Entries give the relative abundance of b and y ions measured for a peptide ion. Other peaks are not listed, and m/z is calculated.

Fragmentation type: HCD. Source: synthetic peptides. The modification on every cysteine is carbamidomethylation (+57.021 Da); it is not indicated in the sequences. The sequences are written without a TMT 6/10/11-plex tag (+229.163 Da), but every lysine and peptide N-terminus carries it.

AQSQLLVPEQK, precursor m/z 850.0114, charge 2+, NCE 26
301.207, 10 [b1]
376.276, 9 [y1]
429.266, 11 [b2]
504.334, 13 [y2]
516.298, 6 [b3]
633.377, 2 [y3]
644.357, 13 [b4]
730.430, 100 [y4]
757.441, 20 [b5]
829.498, 18 [y5]
870.525, 34 [b6]
942.582, 12 [y6]
969.593, 59 [b7]
1055.666, 6 [y7]
1183.725, 2 [y8]
1195.688, 3 [b9]
1270.757, 4 [y9]
1323.747, 1 [b10]
1398.815, 2 [y10]

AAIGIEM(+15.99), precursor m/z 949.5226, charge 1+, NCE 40
166.053, 2 [y1]
295.096, 4 [y2]
301.207, 43 [b1]
372.244, 100 [b2]
485.328, 58 [b3]
542.350, 81 [b4]
655.434, 37 [b5]
784.477, 26 [b6]

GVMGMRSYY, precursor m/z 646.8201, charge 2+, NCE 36
182.081, 26 [y1]
287.192, 34 [b1]
345.145, 18 [y2]
386.260, 45 [b2]
431.235, 80 [b6(2+)]
474.751, 31 [b7(2+)]
517.301, 52 [b3]
556.283, 28 [b8(2+)]
574.322, 100 [b4]
588.278, 9 [y4]
705.363, 64 [b5]
719.318, 4 [y5]
776.340, 29 [y6]
907.380, 42 [y7]
1006.448, 18 [y8]